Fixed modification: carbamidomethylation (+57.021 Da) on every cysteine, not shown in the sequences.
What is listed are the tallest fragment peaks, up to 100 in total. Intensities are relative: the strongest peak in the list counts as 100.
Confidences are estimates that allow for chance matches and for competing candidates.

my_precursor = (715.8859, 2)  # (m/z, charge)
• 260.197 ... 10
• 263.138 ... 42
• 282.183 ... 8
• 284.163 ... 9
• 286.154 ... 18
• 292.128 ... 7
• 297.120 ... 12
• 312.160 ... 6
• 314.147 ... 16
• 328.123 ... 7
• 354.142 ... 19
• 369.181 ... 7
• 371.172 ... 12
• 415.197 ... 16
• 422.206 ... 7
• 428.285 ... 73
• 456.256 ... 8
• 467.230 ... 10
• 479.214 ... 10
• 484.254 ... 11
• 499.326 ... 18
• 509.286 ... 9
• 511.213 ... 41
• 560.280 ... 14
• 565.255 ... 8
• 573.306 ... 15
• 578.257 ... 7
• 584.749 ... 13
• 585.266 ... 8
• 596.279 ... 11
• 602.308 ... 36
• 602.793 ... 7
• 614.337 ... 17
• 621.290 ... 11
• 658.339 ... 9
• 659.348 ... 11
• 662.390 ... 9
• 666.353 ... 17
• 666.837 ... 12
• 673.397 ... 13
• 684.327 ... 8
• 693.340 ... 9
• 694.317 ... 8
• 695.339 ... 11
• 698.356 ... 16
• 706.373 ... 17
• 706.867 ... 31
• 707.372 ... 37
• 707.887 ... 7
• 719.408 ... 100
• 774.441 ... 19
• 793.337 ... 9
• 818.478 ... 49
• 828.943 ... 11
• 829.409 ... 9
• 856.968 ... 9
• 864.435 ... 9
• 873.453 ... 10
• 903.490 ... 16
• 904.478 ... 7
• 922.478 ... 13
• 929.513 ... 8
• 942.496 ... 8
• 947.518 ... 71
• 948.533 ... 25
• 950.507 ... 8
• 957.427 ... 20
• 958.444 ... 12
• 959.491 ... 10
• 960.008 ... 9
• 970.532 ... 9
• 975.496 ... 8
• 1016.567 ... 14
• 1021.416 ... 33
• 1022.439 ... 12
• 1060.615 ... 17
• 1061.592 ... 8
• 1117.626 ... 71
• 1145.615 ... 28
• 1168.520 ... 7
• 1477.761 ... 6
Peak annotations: 260.197 y2 | 282.183 internal-PAL | 286.154 a3 | 292.128 internal-GYA | 297.120 b3-NH3 | 314.147 b3 | 354.142 b4-NH3 | 371.172 b4 | 428.285 y4 | 456.256 a5 | 467.230 b5-NH3 | 484.254 b5 | 499.326 y5 | 614.337 y12-H2O++ | 662.390 y6 | 695.339 b7-NH3 | 707.372 precursor-NH3++ | 719.408 y7 | 818.478 y8 | 929.513 y9-H2O | 947.518 y9 | 1060.615 y10 | 1117.626 y11
ID: ANQGLEVGYAPALK 0.99
Formula: C64H103N17O20 | Error: +0.5 ppm | Share of listed intensity explained: 44% | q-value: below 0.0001 | Observed mass: 1429.757 Da

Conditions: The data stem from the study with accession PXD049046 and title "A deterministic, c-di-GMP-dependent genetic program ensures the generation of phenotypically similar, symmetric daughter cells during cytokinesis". Species sampled: Myxococcus xanthus. Sample details: material: cells; treatment: biotin 100 µM and cephalexin 35 µg/ml; time: 4 h; medium: 1% CTT liquid medium; extract: streptavidin enrichment of biotinylated proteins, on-bead tryptic digest. The digestion used trypsin. The instrument was Orbitrap Exploris 480, and the fragmentation method was HCD.